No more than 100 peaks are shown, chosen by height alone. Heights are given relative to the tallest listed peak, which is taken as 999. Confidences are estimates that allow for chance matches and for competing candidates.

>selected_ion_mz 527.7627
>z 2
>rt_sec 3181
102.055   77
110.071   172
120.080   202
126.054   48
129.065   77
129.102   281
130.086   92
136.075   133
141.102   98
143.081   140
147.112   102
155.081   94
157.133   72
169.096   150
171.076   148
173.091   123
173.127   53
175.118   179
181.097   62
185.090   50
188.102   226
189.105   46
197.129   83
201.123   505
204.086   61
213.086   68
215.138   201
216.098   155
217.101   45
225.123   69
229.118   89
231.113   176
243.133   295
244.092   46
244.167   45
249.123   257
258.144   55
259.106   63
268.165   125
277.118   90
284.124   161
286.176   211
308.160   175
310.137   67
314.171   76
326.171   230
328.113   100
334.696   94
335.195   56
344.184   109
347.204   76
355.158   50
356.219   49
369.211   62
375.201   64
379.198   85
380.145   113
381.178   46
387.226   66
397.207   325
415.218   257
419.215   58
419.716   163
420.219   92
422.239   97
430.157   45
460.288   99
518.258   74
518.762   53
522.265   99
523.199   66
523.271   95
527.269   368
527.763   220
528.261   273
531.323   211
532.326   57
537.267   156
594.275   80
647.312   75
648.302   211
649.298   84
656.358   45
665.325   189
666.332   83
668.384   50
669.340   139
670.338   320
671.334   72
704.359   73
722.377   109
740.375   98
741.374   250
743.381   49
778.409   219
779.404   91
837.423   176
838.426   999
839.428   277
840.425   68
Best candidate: EFIQDFQK [0.99]
Modified residues: none | Monoisotopic mass: 1053.5131 Da | Error: -2.1 ppm | Explained intensity: 21% | Bonds covered: 5 of 7 | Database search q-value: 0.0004 | Protein match: GTPase-activating protein and VPS9 domain-containing protein 1 (GAPVD1, Q14C86) | Location: 1267-1274 | Measured neutral mass: 1053.511 Da | Order taken from the database: E1-F2, F6-Q7
Ions assigned: 147.11 is y1 | 422.24 is y3 | 537.27 is y4 | 665.33 is y5 | 778.41 is y6 | 277.12 is b2 | 518.26 is b4 | 129.10 is y1-H2O | 130.09 is y1-NH3 | 258.14 is y2-NH3 | 647.31 is y5-H2O | 648.30 is y5-NH3 | 259.11 is b2-H2O | 102.06 is a1 | 249.12 is a2 | 527.76 is prec^2 | 120.08 is imm. F | 528.26 is prec^2 iso1 | 666.33 is y5 iso1

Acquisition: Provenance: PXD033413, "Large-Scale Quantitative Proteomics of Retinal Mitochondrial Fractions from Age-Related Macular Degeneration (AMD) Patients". Sampled organism(s): Homo sapiens. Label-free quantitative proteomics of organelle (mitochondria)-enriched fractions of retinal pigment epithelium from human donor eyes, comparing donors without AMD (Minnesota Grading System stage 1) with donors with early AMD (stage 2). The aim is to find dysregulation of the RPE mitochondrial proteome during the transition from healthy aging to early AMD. Peptides were generated by digestion with trypsin. Instrument | Orbitrap Fusion Lumos.